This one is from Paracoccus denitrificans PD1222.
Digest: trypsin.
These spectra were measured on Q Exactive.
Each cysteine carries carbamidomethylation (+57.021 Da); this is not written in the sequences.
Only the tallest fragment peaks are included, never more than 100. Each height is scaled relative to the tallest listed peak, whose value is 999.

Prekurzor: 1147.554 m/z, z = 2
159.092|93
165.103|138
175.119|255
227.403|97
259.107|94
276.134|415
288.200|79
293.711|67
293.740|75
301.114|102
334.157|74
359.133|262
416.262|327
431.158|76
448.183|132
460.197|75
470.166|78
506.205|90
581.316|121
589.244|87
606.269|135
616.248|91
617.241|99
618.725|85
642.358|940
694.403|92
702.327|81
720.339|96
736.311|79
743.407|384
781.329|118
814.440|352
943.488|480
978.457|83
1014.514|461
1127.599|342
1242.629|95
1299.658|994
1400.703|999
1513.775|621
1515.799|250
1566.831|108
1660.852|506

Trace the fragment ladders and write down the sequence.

Precursor neutral mass is 2293.093 Da (m/z 1147.554, charge state 2+).

Stepping through the y ions from the C-terminus, beginning from water plus a proton (19.018):
y1 175.119: +156.101 = R
y2 288.200: +113.081 = L/I
y ion 416.262: +128.062 = possibly Q, or A + G
y ion 642.358: +226.096 = possibly E + P
y ion 743.407: +101.049 = T
y ion 814.440: +71.033 = A
y ion 943.488: +129.048 = E
y ion 1014.514: +71.026 = A
y ion 1127.599: +113.085 = L/I
y ion 1242.629: +115.030 = D
y ion 1299.658: +57.029 = G
y ion 1400.703: +101.045 = T
y ion 1513.775: +113.072 = L/I
y ion 1660.852: +147.077 = F
The last y ion falls 633.25 short of MH+, which corresponds to residues not identified by this step

With a proton (1.007) as the starting point, the b ladder from the N-terminus reads:
b2 276.134: +275.127 = possibly F + Q, or K + M(+15.99)
b4 448.183: +172.049 = possibly D + G
b6 781.329: +333.146 = possibly F + W

b 448.183 plus y 1660.852 differs from the neutral mass plus two protons by 186.07 = W

What the steps support is [275.127 Da][172.049 Da]WFLTGDLAEAT[226.096 Da][128.062 Da]LR; they leave the rest open. Each L may be isoleucine.

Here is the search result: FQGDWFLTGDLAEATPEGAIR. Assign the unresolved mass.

275.127 Da is FQ, whose residues add up to 275.127.
172.049 Da is GD, whose residues add up to 172.048.
226.096 Da is PE, whose residues add up to 226.095.
128.062 Da is GA, whose residues add up to 128.059.
Calculated mass 2293.102 Da; observed 2293.093 Da.

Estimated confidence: firm
Peaks accounted for:
* 175.12 = y1
* 288.20 = y2
* 416.26 = y4
* 642.36 = y6
* 743.41 = y7
* 814.44 = y8
* 943.49 = y9
* 1014.51 = y10
* 1127.60 = y11
* 1242.63 = y12
* 1299.66 = y13
* 1400.70 = y14
* 1513.78 = y15
* 1660.85 = y16
* 276.13 = b2
* 448.18 = b4
* 781.33 = b6
* 259.11 = b2-NH3
* 431.16 = b4-NH3
* 616.25 = b5-H2O
* 617.24 = b5-NH3
* 301.11 = internal QGD
* 334.16 = internal WF
* 359.13 = internal GDW
* 506.21 = internal GDWF
* 159.09 = immonium W